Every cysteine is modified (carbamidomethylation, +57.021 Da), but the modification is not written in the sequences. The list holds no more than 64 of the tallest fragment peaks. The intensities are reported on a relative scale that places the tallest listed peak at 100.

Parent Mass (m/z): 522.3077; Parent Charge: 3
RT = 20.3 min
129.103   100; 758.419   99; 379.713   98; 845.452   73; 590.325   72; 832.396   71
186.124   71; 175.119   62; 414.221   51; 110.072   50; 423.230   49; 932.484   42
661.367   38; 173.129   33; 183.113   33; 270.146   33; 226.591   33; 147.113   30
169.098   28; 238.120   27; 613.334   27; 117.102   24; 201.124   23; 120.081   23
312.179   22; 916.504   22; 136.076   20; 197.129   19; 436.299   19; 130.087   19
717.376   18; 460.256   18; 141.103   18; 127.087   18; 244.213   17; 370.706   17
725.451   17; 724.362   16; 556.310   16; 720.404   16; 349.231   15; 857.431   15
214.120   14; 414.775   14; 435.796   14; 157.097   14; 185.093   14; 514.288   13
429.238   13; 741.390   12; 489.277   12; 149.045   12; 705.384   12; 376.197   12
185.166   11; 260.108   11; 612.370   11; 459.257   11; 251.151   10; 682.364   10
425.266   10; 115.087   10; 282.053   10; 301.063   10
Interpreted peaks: 129.103 y1-H2O | 130.087 y1-NH3 | 147.113 y1 | 186.124 y2-H2O | 270.146 y6-NH3++ | 459.257 y5 | 556.310 y6 | 612.370 b5 | 613.334 y7 | 724.362 y8-NH3 | 725.451 b6 | 741.390 y8
Suggested sequence: KRPVMIVQGPPGTGK (confidence 90%)
Molecular formula: C69H121N21O18S
Precursor mass error: +6.0 ppm
Matched intensity: 20%
Bond coverage: 7 of 14
Likely co-fragmented peptide: LSSPATLNSR, charge 2, m/z 523.29; its peaks: 175.119 y1 | 201.124 b2 | 376.197 y3 | 489.277 y4 | 590.325 y5 | 661.367 y6 | 758.419 y7 | 845.452 y8 | 932.484 y9

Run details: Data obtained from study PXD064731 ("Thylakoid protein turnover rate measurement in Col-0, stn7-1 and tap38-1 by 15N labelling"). The sample material stems from Arabidopsis thaliana. Sample conditions: strain: Col-0; genotype: wild type; treatment: 15N metabolic labelling. The enzyme used for digestion was trypsin. Instrument = Orbitrap Exploris 240; fragmentation = HCD.